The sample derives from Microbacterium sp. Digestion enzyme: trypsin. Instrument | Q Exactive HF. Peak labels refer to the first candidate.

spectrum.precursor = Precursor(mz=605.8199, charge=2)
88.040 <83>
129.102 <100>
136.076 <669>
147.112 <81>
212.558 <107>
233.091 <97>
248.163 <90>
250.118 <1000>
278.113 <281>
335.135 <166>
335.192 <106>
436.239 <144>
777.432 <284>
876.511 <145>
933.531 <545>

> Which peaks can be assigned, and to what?
| m/z | ion |
|---|---|
| 147.112 | y1 |
| 248.163 | y2 |
| 335.192 | y3 |
| 436.239 | y4 |
| 777.432 | y7 |
| 876.511 | y8 |
| 933.531 | y9 |
| 278.113 | b2 |
| 335.135 | b3 |
| 129.102 | y1-H2O |
| 250.118 | a2 |
| 88.040 | Imm-D |
| 136.076 | Imm-Y |

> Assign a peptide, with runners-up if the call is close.
1. NYGVDILTSTK	0.99

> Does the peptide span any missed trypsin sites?
It has none.

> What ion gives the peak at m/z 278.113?
For m/z 278.113, the assignment is b2: the first 2 residues (NY), charge 1+.

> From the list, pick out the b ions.
b2 and b3.